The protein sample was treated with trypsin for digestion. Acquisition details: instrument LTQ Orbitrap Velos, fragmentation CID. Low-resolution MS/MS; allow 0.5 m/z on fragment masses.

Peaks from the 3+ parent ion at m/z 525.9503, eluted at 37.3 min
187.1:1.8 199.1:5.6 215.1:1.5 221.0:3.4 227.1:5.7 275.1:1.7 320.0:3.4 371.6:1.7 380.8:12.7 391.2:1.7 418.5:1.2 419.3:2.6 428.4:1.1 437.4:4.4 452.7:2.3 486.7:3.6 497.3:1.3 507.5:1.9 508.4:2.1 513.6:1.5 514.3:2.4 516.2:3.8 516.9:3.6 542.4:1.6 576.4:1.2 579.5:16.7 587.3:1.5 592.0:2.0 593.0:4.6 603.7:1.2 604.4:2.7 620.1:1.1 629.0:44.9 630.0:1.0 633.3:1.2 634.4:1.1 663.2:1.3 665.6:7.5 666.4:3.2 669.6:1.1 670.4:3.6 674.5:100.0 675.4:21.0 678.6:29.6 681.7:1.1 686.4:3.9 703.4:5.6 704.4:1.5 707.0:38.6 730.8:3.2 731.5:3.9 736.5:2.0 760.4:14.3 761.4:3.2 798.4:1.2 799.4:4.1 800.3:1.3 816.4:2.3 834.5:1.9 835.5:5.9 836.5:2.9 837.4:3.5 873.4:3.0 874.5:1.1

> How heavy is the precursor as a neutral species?
In daltons, 1574.829, from (m/z − 1.00728) × 3.

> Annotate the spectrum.
b2 at 221.0, b3 at 320.0, y7++ at 380.8, b4 at 419.3, y8++ at 437.4, y9++ at 486.7, b5-NH3 at 516.2, y11++ at 579.5, b6 at 604.4, y12++ at 629.0, y13++ at 678.6, b7 at 703.4, b7 13C at 704.4, y14++ at 707.0, y7 at 760.4, y7 13C at 761.4, b8 at 816.4, y8 at 873.4, y8 13C at 874.5

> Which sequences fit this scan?
YGVVNAVLPSGEKDK
Certainty: 0.99

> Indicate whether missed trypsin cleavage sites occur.
Number missed: 1, directly after K13.